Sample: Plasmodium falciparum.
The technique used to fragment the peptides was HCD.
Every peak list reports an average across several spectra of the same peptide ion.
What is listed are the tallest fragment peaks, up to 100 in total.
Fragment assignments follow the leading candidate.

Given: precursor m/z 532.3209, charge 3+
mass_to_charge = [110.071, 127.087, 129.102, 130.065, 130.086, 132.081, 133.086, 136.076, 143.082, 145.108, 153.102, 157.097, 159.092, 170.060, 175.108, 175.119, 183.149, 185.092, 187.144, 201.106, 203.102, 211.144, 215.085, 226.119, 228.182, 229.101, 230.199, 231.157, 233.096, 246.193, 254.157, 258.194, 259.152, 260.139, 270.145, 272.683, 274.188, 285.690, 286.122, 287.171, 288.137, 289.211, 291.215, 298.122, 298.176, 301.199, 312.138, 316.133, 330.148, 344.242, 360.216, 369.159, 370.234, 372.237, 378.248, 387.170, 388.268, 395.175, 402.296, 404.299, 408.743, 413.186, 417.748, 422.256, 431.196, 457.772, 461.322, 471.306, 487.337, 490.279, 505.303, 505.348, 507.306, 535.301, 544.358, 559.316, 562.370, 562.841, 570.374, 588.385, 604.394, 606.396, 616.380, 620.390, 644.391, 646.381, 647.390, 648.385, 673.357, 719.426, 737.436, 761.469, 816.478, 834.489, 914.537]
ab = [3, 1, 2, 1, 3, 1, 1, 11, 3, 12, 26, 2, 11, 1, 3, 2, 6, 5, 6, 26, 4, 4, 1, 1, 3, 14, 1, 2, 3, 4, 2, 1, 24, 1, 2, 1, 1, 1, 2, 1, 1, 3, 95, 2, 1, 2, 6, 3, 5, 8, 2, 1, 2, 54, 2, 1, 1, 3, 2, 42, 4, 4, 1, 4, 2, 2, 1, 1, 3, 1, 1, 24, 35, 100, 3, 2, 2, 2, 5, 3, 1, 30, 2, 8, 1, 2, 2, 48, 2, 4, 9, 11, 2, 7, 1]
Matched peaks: 291.215 y1, 404.299 y2, 505.348 y3, 606.396 y4, 737.436 y5, 834.489 y6, 417.748 y6²⁺, 259.152 b1, 372.237 b2, 535.301 b3, 648.385 b4, 761.469 b5, 274.188 y1-NH3, 487.337 y3-H2O, 588.385 y4-H2O, 719.426 y5-H2O, 360.216 y5-H2O²⁺, 816.478 y6-H2O, 408.743 y6-H2O²⁺, 231.157 a1, 344.242 a2, 507.306 a3, 620.390 a4, 175.108 TT-CO internal, 183.149 LP-CO internal, 185.092 TT-H2O internal, 201.106 PM-CO internal, 203.102 TT internal, 211.144 LP internal, 215.085 MT-H2O internal, 229.101 PM internal, 233.096 MT internal, 312.138 PMT-H2O internal, 330.148 PMT internal, 431.196 PMTT internal, 136.076 immonium Y, 145.108 cleaved tag
Ranking:
1. (+144.10)-NLYILPMTTIK(+144.10) [confident, 99%]
Molecular formula: C69[13C]6H127N15[15N]2O18S | Calculated mass: 1593.9408 Da | Bond coverage: 10 of 10